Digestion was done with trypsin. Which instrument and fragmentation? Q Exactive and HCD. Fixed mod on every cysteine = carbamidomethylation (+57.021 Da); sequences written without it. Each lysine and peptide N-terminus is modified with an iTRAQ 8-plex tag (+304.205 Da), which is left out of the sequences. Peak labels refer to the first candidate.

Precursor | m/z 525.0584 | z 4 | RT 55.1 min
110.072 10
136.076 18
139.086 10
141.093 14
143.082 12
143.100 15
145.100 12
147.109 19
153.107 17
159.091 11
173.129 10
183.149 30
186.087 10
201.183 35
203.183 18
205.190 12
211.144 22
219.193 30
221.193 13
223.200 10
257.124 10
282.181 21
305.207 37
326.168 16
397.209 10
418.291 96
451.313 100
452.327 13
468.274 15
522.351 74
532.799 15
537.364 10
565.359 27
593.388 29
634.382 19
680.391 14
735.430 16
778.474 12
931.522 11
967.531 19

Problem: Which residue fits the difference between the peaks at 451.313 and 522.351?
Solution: A gap of 71.038 fits alanine (A), residue mass 71.037.

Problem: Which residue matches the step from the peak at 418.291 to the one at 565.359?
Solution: A gap of 147.068 fits phenylalanine (F), residue mass 147.068.

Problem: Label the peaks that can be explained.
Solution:
ion	m/z
y1 +K	451.313
y2 +A	522.351
y3 +A	593.388
b1 +L	418.291
b2 +F	565.359
b6	967.531
b3-18	634.382
b4-18	735.430
a2	537.364
internal AA	143.082
internal PL-28	183.149
internal AN	186.087
internal PL	211.144
internal AAN	257.124
internal PLA	282.181
internal DPL	326.168
tag ion	305.207

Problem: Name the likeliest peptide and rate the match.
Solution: LFSTVDPLAANAAAK 99%

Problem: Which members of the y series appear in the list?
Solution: y1, y2 and y3.

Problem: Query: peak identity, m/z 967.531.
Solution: It is b6 at m/z 967.531: the first 6 residues (LFSTVD), charge 1+.